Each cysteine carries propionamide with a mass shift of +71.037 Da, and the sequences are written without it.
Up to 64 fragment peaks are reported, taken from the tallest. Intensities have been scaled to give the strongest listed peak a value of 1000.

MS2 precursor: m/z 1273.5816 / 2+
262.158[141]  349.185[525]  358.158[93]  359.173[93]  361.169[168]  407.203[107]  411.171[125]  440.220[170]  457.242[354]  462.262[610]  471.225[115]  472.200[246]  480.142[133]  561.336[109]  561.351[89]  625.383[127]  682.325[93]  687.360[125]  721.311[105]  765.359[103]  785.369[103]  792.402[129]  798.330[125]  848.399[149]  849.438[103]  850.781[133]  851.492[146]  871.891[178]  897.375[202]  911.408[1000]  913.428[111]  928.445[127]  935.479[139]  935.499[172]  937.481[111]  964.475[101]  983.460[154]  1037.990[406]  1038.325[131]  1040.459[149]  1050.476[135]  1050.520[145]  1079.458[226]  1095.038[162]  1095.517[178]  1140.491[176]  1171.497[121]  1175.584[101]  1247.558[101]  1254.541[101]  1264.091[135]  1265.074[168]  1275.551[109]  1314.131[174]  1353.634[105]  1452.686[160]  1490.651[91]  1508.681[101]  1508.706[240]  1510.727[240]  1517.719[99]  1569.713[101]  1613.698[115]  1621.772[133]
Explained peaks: {"y3 +SSR": 349.185, "y4 +L": 462.262, "y5 +V": 561.336, "y8 +PNY": 935.499, "y9 +D": 1050.520, "y19^2": 1037.990, "b3 +(fo)-TDL": 358.158, "b4 +N": 472.200, "b7 +PDN": 798.330, "b8 +L": 911.408, "y14-NH3": 1490.651, "b10-NH3": 1079.458, "prec-NH3^2": 1265.074}
Leading candidate: (fo)-TDLNPDNLQGGDDLDPNYVLSSR 0.40

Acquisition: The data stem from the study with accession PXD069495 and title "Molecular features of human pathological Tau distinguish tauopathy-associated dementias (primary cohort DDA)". Taxon: Homo sapiens. Experimental condition: material: cerebral cortex; clinical group: Alzheimer disease; extract: sarkosyl-insoluble fraction. Digest: trypsin. The spectra were recorded on timsTOF Pro.